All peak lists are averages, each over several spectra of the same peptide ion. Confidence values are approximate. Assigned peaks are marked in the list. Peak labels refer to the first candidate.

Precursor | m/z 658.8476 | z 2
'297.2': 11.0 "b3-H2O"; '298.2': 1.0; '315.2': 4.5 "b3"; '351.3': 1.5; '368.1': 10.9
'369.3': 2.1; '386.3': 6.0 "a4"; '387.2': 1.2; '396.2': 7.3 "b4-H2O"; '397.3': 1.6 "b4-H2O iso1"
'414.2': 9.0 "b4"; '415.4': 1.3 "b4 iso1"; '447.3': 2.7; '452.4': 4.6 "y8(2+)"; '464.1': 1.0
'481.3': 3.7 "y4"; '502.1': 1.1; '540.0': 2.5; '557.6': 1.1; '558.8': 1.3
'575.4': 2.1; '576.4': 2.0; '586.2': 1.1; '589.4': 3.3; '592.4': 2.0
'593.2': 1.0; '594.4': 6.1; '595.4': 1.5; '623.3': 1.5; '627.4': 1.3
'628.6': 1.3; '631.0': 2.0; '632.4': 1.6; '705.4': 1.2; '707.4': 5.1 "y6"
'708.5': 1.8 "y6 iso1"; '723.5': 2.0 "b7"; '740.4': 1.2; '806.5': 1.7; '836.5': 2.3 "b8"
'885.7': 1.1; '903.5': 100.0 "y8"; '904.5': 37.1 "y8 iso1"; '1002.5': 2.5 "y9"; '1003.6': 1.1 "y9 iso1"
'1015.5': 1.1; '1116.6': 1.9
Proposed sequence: EANVPVILC(cam)SSK [confident]
Formula: C56H97N15O19S | Matched intensity: 77% | Backbone bonds with an ion: 5 of 11 | Protein: Mannosyl-3-phosphoglycerate phosphatase (yedP, P76329) | Position in protein: 38-49 | Protein's organism: Escherichia coli | Residues the ladder does not order: E1-N3, P5-V6, C9-K12

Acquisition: Species: Escherichia coli. Fragmentation by CID. Expect fragment mass errors of up to 0.5 m/z.